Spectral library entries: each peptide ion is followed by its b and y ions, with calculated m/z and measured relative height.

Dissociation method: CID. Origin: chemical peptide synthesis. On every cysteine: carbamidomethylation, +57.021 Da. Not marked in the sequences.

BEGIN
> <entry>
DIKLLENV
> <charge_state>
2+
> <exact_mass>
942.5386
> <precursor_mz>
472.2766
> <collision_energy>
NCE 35
Mass	Rel. Int.	label
229.1183	33	b2
232.1292	30	y2
356.7156	3	b6²⁺
357.2133	13	b3
358.2211	2	y6²⁺
361.1718	40	y3
413.7371	21	b7²⁺
414.7631	17	y7²⁺
583.3813	64	b5
587.3399	25	y5
712.4240	52	b6
715.4349	100	y6
826.4669	39	b7
828.5189	12	y7
END

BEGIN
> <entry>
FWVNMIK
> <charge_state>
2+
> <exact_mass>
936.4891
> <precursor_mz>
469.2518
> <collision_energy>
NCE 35
Mass	Rel. Int.	label
147.1128	3	y1
260.1969	2	y2
334.1550	44	b2
391.2374	2	y3
433.2234	4	b3
505.2803	12	y4
604.3487	100	y5
678.3068	2	b5
790.4280	9	y6
791.3909	6	b6
END

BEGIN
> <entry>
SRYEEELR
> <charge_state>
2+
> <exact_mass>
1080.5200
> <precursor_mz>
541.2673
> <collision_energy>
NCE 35
Mass	Rel. Int.	label
175.1190	8	y1
244.1404	4	b2
288.2030	79	y2
407.2037	2	b3
417.2456	14	y3
497.7513	1	y7²⁺
536.2463	8	b4
546.2882	7	y4
665.2889	18	b5
675.3308	5	y5
794.3315	100	b6
838.3941	23	y6
907.4156	16	b7
END

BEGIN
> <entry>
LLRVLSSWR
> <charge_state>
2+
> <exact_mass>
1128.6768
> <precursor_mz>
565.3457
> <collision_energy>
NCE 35
Mass	Rel. Int.	label
175.1190	22	y1
227.1754	11	b2
268.1348	5	y4²⁺
298.2181	3	b5²⁺
324.6768	2	y5²⁺
341.7342	4	b6²⁺
361.1983	12	y2
374.2110	3	y6²⁺
383.2765	36	b3
385.2502	7	b7²⁺
448.2303	14	y3
452.2616	34	y7²⁺
478.2898	30	b8²⁺
482.3449	19	b4
508.8036	17	y8²⁺
535.2623	66	y4
595.4290	35	b5
648.3464	60	y5
682.4610	27	b6
747.4148	100	y6
769.4930	45	b7
903.5159	2	y7
955.5724	58	b8
END

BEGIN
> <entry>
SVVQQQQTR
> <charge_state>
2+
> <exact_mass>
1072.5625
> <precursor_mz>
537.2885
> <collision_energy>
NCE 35
Mass	Rel. Int.	label
175.1190	5	y1
187.1077	11	b2
276.1666	16	y2
286.1761	12	b3
394.7041	18	y6²⁺
404.2252	12	y3
414.2347	5	b4
444.2383	100	y7²⁺
493.7725	2	y8²⁺
532.2838	14	y4
542.2933	1	b5
660.3423	27	y5
670.3519	5	b6
788.4009	30	y6
798.4105	7	b7
887.4694	16	y7
899.4581	5	b8
END

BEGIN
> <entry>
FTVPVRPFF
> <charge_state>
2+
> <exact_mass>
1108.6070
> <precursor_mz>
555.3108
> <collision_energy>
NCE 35
Mass	Rel. Int.	label
249.1234	9	b2
348.1918	4	b3
381.7185	9	y6²⁺
431.2527	30	y7²⁺
544.3130	3	b5
566.3085	10	y4
665.3770	1	y5
762.4297	100	y6
861.4981	9	y7
END

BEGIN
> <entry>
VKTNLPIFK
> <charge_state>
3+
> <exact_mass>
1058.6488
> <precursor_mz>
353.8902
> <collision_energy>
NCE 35
Mass	Rel. Int.	label
228.1707	1	b2
252.6627	72	y4²⁺
278.6763	31	b5²⁺
294.1812	3	y2
309.2047	3	y5²⁺
327.2027	5	b6²⁺
407.2653	10	y3
416.7500	3	y7²⁺
443.2613	9	b4
457.2789	2	b8²⁺
480.7975	10	y8²⁺
504.3181	100	y4
556.3453	19	b5
END

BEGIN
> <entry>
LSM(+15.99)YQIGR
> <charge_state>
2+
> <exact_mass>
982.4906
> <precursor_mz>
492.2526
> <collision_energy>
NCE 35
Mass	Rel. Int.	label
175.1190	9	y1
201.1234	16	b2
232.1404	36	y2
237.1452	3	y4²⁺
318.6768	1	y5²⁺
345.2245	42	y3
348.1588	10	b3
392.1945	100	y6²⁺
435.7105	65	y7²⁺
473.2831	32	y4
511.2221	8	b4
636.3464	77	y5
639.2807	20	b5
752.3647	21	b6
783.3818	49	y6
809.3862	6	b7
870.4138	20	y7
END